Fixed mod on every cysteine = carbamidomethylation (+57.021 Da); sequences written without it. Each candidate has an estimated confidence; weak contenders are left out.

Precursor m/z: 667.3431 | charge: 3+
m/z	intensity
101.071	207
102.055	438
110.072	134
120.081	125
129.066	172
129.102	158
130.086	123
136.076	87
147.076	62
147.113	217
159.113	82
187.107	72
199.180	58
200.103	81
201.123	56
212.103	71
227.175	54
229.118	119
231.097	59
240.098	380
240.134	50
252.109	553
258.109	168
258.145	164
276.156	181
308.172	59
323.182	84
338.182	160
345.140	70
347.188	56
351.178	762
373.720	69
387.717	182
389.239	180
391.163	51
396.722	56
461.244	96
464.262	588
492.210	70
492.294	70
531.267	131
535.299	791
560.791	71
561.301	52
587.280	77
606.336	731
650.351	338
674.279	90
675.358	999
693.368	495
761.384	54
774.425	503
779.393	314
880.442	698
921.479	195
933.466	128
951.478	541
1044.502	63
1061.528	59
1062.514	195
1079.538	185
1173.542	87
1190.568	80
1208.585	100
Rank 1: (+43.01)-AHVLAASVEQATENFLEK (almost certain, 99%)
Modifications: carbamylation on the N-terminus
Molecular formula: C87H138N24O30
Calculated monoisotopic mass: 1999.0011 Da
Error: +3.2 ppm
Backbone bonds with an ion: 15 of 17
Protein: Catenin alpha-1 (CTNNA1, P35221)
Residues: 58-75
Fragment matches: 101.071 imm Q; 102.055 imm E; 110.072 imm H; 120.081 imm F; 129.102 y1-H2O; 130.086 y1-NH3; 147.113 y1; 159.113 int(SV-CO); 187.107 int(SV); 200.103 int(QA); 201.123 int(VE-CO); 229.118 int(VE); 231.097 int(TE); 240.098 int(EQ-H2O); 252.109 b2; 258.109 int(EQ); 258.145 y2-H2O; 276.156 y2; 323.182 a3; 338.182 b7-H2O++; 345.140 int(TEN); 347.188 b7++; 351.178 b3; 387.717 b8-H2O++; 389.239 y3; 391.163 int(ENF); 396.722 b8++; 461.244 b9++; 464.262 b4; 492.210 int(TENF); 531.267 y9-H2O++; 535.299 b5; 560.791 b11++; 606.336 b6; 650.351 y5; 675.358 b7-H2O; 693.368 b7; 761.384 y6-H2O; 774.425 b8-H2O; 779.393 y6; 880.442 y7; 921.479 b9; 933.466 y8-H2O; 951.478 y8; 1061.528 y9-H2O; 1062.514 y9-NH3; 1079.538 y9; 1190.568 y10-H2O; 1208.585 y10

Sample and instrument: Taxonomy: Homo sapiens. Enzyme: trypsin. Acquired with HCD fragmentation.